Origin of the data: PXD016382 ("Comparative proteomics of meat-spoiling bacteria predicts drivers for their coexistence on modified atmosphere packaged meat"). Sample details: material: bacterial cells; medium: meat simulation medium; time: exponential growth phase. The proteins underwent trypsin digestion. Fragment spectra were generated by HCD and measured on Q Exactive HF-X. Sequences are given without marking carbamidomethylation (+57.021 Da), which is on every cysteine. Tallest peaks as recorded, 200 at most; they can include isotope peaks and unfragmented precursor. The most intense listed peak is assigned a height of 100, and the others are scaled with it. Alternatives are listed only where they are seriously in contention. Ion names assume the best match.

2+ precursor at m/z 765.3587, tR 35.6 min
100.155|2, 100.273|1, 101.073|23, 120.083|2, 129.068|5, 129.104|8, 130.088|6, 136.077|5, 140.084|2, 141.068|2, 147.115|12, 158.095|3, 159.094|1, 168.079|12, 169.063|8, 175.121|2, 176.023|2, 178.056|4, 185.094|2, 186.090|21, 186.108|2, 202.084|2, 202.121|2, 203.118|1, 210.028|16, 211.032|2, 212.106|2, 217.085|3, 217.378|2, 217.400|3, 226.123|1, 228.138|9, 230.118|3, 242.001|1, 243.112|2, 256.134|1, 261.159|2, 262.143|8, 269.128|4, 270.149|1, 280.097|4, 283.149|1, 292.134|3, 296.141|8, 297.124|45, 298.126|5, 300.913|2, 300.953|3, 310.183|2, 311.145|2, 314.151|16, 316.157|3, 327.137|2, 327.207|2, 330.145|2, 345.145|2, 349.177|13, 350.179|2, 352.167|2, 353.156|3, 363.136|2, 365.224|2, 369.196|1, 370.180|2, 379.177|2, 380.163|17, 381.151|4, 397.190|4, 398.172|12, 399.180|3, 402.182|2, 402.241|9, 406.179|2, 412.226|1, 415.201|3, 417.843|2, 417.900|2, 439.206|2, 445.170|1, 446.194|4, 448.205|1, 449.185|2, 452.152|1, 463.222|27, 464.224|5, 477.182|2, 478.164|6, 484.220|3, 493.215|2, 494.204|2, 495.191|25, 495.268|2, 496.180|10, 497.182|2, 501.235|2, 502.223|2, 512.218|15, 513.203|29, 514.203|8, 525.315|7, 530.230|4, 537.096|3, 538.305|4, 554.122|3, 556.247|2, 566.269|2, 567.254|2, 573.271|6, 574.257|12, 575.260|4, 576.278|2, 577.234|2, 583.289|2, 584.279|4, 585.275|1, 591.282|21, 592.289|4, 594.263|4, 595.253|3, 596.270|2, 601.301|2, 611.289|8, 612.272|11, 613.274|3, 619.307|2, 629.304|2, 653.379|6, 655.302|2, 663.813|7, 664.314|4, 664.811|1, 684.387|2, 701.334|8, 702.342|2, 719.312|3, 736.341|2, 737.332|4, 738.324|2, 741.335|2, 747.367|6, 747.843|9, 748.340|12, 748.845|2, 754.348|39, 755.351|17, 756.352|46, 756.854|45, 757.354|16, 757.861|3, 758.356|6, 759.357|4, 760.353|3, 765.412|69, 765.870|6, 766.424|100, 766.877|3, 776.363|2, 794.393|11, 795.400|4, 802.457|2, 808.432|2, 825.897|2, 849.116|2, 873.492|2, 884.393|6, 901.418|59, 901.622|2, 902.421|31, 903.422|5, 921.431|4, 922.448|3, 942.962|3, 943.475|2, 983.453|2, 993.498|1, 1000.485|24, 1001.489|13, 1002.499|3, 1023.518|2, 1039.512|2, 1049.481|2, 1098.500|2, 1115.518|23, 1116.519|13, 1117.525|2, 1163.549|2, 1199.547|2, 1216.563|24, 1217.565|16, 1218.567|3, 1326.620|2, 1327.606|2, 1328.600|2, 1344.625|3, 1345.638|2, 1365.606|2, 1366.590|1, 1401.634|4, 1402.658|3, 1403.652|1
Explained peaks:
  101.073 a1
  120.083 imm F
  129.104 y1-H2O
  130.088 y1-NH3
  136.077 imm Y
  147.115 y1
  158.095 a2
  168.079 b2-H2O
  169.063 b2-NH3
  186.090 b2
  202.084 int. NS
  202.121 int. QT-CO
  212.106 int. QT-H2O
  217.085 int. TD
  230.118 int. QT
  243.112 int. QN
  262.143 y2
  283.149 int. FY-CO
  292.134 int. YQ
  296.141 b3-H2O
  297.124 b3-NH3
  298.126 b3-NH3 isotope
  311.145 int. FY
  314.151 b3
  316.157 int. TDV
  327.137 int. QTD-H2O
  330.145 int. QNS
  345.145 int. QTD
  349.177 y3
  350.179 y3 isotope
  397.190 b4-H2O
  398.172 b4-NH3
  399.180 b4-NH3 isotope
  406.179 int. YQN
  415.201 b4
  439.206 int. FYQ
  446.194 y4-NH3
  463.222 y4
  464.224 y4 isotope
  493.215 int. YQNS
  512.218 b5-H2O
  513.203 b5-NH3
  514.203 b5-NH3 isotope
  530.230 b5
  573.271 y5-H2O
  574.257 y5-NH3
  575.260 y5-NH3 isotope
  591.282 y5
  592.289 y5 isotope
  601.301 a6
  611.289 b6-H2O
  612.272 b6-NH3
  613.274 b6-NH3 isotope
  629.304 b6
  663.813 y11-H2O 2+
  664.314 y11-H2O 2+ isotope
  664.811 y11-H2O 2+ 2nd isotope
  701.334 y12 2+
  736.341 y6-H2O
  754.348 y6
  755.351 y6 isotope
  756.352 prec-H2O 2+
  756.854 prec-H2O 2+ isotope
  757.354 prec-H2O 2+ 2nd isotope
  757.861 prec-H2O 2+ 3rd isotope
  776.363 b7
  884.393 y7-NH3
  901.418 y7
  902.421 y7 isotope
  903.422 y7 2nd isotope
  921.431 b8-H2O
  983.453 y8-NH3
  1000.485 y8
  1001.489 y8 isotope
  1002.499 y8 2nd isotope
  1049.481 b9-H2O
  1098.500 y9-NH3
  1115.518 y9
  1116.519 y9 isotope
  1117.525 y9 2nd isotope
  1199.547 y10-NH3
  1216.563 y10
  1217.565 y10 isotope
  1218.567 y10 2nd isotope
  1326.620 y11-H2O
  1327.606 y11-NH3
  1328.600 y11-NH3 isotope
  1344.625 y11
  1345.638 y11 isotope
Candidate peptides: {"QGQTDVFYQNSDK": "secure"}
Mods: none
Molecular formula: C65H96N18O25
Error: +15.3 ppm
Intensity explained: 62%
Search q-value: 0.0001
Protein's organism: Brochothrix thermosphacta
Neutral mass: 1528.703 Da